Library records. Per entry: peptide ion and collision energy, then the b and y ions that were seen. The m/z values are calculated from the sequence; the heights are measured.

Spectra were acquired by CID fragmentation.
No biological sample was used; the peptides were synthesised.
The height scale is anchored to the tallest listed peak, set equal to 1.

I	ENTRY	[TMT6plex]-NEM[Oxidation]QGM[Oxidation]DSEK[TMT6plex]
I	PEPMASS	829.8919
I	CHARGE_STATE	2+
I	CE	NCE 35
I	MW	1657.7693
#mass	Height	Annotation
1067.433	0.33	b7
593.768	0.17	y8(2+)
592.350	1.00	y3
473.256	0.17	b2
376.276	0.17	y1

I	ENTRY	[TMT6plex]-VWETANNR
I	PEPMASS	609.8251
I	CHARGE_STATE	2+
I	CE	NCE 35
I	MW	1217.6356
#mass	Height	Annotation
1044.531	0.20	b7
930.488	0.18	b6
890.411	1.00	y7
816.445	0.22	b5
745.408	0.24	b4
704.332	0.22	y6
644.361	0.61	b3
575.290	0.64	y5
515.318	0.23	b2
474.242	0.07	y4
403.205	0.03	y3
352.670	0.01	y6(2+)
329.239	0.51	b1
289.162	0.03	y2
175.119	0.03	y1

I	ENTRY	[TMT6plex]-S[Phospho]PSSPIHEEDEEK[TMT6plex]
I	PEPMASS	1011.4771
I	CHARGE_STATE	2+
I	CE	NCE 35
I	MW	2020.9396
#mass	Height	Annotation
1646.678	0.11	b12
1625.786	0.68	y12
1528.733	0.02	y11
1517.636	0.08	b11
1441.701	0.28	y10
1388.593	0.35	b10
1354.669	1.00	y9
1273.566	0.12	b9
1257.616	0.06	y8
1144.524	0.42	b8
878.422	0.42	b6
823.843	0.15	b12(2+)
813.396	0.25	y12(2+)
765.338	0.04	b5
759.322	0.05	b11(2+)
749.388	0.25	y4
721.354	0.04	y10(2+)
694.800	0.01	b10(2+)
677.838	0.06	y9(2+)
668.285	0.12	b4
637.287	0.02	b9(2+)
634.361	0.82	y3
629.312	0.02	y8(2+)
581.253	0.06	b3
572.766	0.04	b8(2+)
508.244	0.01	b7(2+)
505.318	0.28	y2
504.240	0.03	y6(2+)
397.169	0.48	b1
376.276	0.34	y1

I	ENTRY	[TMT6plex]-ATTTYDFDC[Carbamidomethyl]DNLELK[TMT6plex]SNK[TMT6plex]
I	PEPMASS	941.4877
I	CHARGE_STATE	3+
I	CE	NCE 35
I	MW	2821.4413
#mass	Height	Annotation
1775.763	0.04	b13
1678.920	0.02	y10
1646.721	0.02	b12
1533.636	0.04	b11
1518.889	0.02	y9
1419.594	0.35	b10
1403.862	0.06	y8
1304.567	0.06	b9
1289.819	0.04	y7
1261.628	0.26	y17(2+)
1224.094	0.07	b17(2+)
1211.104	0.17	y16(2+)
1176.735	0.17	y6
1167.072	0.04	b16(2+)
1160.580	0.13	y15(2+)
1144.536	0.48	b8
1123.556	0.26	b15(2+)
1110.056	0.11	y14(2+)
1047.693	0.19	y5
1029.509	0.17	b7
1028.525	0.15	y13(2+)
971.011	0.81	y12(2+)
934.609	0.07	y4
897.477	0.17	y11(2+)
882.441	0.76	b6
839.964	0.94	y10(2+)
767.414	0.13	b5
759.948	0.06	y9(2+)
702.435	1.00	y8(2+)
645.413	0.11	y7(2+)
604.350	0.11	b4
588.871	0.09	y6(2+)
577.351	0.26	y3
524.350	0.22	y5(2+)
503.303	0.09	b3
490.319	0.09	y2
467.808	0.06	y4(2+)
402.255	0.06	b2
376.276	0.11	y1
301.207	0.07	b1

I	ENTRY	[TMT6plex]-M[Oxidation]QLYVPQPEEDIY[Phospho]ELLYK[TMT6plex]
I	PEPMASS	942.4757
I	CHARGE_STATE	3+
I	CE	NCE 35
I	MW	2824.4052
#mass	Height	Annotation
1688.840	0.02	b12
1575.756	0.01	b11
1460.729	0.02	b10
1365.690	0.02	y8
1331.687	0.02	b9
1202.644	0.03	b8
1161.081	0.03	y16(2+)
1137.579	0.08	y6
1105.591	0.28	b7
1104.539	0.03	y15(2+)
1023.008	0.18	y14(2+)
977.533	0.03	b6
973.474	0.59	y13(2+)
924.947	0.79	y12(2+)
894.550	0.24	y5
880.480	1.00	b5
860.918	0.38	y11(2+)
812.391	0.16	y10(2+)
781.412	0.26	b4
765.507	0.10	y4
747.870	0.07	y9(2+)
683.349	0.07	y8(2+)
652.423	0.23	y3
625.835	0.06	y7(2+)
618.348	0.07	b3
569.293	0.18	y6(2+)
539.339	0.62	y2
505.264	0.05	b2
447.779	0.02	y5(2+)
377.206	0.08	b1
376.276	0.41	y1

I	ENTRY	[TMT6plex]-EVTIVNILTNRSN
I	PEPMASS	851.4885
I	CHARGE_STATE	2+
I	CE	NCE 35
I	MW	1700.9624
#mass	Height	Annotation
1343.764	0.40	y12
1326.783	0.27	b10
1244.696	0.56	y11
1212.740	0.09	b9
1143.648	0.27	y10
1111.692	0.44	b8
1030.564	0.64	y9
998.608	0.65	b7
931.496	0.47	y8
885.524	0.56	b6
817.453	0.22	y7
785.462	0.87	b12(2+)
771.481	1.00	b5
741.946	0.93	b11(2+)
704.369	0.44	y6
672.413	0.87	b4
591.284	0.20	y5
572.328	0.11	y10(2+)
559.329	0.64	b3
515.786	0.05	y9(2+)
490.237	0.09	y4
458.281	0.67	b2
376.194	0.05	y3
359.213	0.58	b1

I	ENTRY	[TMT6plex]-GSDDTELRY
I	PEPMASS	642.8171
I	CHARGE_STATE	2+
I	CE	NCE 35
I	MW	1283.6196
#mass	Height	Annotation
998.443	0.02	y8
947.452	0.14	b7
911.411	0.02	y7
834.368	1.00	b6
796.384	0.39	y6
705.325	0.10	b5
681.357	0.79	y5
604.278	0.95	b4
580.309	0.02	y4
552.280	0.48	b8(2+)
489.251	0.47	b3
451.266	0.87	y3
374.224	0.03	b2
338.182	0.02	y2
287.192	0.02	b1